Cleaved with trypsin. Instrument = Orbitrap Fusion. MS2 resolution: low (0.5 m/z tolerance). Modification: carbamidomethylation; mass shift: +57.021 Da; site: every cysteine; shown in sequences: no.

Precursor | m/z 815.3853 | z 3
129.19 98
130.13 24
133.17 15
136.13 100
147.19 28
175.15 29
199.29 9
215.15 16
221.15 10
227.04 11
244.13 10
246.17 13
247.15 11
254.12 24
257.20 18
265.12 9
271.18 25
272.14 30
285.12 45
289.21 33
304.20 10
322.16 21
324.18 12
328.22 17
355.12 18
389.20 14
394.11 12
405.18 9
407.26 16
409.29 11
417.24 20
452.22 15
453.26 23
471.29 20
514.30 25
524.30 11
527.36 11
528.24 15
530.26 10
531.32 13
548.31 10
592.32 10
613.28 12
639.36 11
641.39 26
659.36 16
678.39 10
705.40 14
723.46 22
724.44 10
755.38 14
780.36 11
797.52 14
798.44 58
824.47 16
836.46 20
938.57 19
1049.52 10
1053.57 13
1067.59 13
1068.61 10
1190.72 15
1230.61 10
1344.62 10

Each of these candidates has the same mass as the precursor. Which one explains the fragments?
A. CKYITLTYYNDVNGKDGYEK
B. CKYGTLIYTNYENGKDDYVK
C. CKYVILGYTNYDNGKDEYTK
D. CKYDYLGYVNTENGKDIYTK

CKYGTLIYTNYENGKDDYVK (B). The number of matched b and y ions is 5 for A, 15 for B, 8 for C and 10 for D.

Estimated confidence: confident, 99%
Peak assignments:
- 136.13: Y immonium
- 129.19: y1-H2O+
- 289.21: b2+
- 272.14: b2-NH3+
- 147.19: y1+
- 271.18: b2-H2O+
- 723.46: b6+ or y12++
- 836.46: b7+
- 938.57: y8+
- 824.47: y7+
- 452.22: b3+
- 133.17: a1+
- 705.40: b6-H2O+
- 1067.59: y9+
- 246.17: y2+
- 409.29: y3+
- 639.36: y5+
- 524.30: y4+
- 1230.61: y10+
- 1068.61: y9+ M+1
- 592.32: b5-H2O+
- 1049.52: y9-H2O+
- 1344.62: y11+